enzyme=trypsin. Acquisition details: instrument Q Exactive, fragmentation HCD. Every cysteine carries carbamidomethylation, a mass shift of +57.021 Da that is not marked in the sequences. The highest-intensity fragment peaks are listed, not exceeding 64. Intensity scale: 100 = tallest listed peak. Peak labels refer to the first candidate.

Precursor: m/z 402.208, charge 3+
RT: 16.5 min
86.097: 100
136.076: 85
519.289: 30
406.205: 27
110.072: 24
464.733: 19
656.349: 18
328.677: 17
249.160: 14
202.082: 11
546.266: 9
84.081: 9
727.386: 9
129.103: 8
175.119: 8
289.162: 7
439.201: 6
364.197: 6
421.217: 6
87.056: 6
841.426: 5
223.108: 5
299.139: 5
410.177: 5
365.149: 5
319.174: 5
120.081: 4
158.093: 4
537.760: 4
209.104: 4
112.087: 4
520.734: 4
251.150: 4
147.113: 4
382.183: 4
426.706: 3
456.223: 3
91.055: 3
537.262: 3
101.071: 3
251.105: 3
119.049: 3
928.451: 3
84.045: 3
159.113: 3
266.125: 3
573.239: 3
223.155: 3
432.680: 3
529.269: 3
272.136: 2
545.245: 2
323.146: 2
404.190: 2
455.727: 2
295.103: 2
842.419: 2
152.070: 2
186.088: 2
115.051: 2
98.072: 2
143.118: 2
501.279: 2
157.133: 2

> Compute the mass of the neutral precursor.
With 1.00728 as the proton mass, (m/z − 1.00728) × 3 = 1203.602 Da.

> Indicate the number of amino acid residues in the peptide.
Length: 11 residues.

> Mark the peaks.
[(175.119, "y1 +R"), (319.174, "y3 +GS"), (406.205, "y4 +S"), (519.289, "y5 +L"), (656.349, "y6 +H"), (328.677, "y6(2+)"), (727.386, "y7 +A"), (364.197, "y7(2+)"), (841.426, "y8 +N"), (421.217, "y8(2+)"), (928.451, "y9 +S"), (464.733, "y9(2+)"), (546.266, "y10(2+) +Y"), (158.093, "y1-17"), (501.279, "y5-18"), (455.727, "y9-18(2+)"), (456.223, "y9-17(2+)"), (537.262, "y10-18(2+)"), (249.160, "a2"), (186.088, "internal-NA"), (202.082, "internal-SN"), (209.104, "internal-AH"), (223.108, "internal-YS-28"), (223.155, "internal-HL-28"), (251.105, "internal-YS"), (251.150, "internal-HL"), (323.146, "internal-NAH"), (410.177, "internal-SNAH"), (86.097, "imm. L/I"), (87.056, "imm. N"), (110.072, "imm. H"), (112.087, "imm. R-17"), (136.076, "imm. Y"), (537.760, "y10-18(2+) iso1")]

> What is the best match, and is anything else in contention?
IYSNAHLSGSR
How sure: 99%

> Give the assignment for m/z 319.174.
That peak, m/z 319.174, is y3: the last 3 residues (GSR), charge 1+.

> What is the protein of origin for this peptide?
Glucose-1-phosphate adenylyltransferase, GlgD subunit (glgD, B0M9V9, Anaerostipes caccae), residues 353 to 363.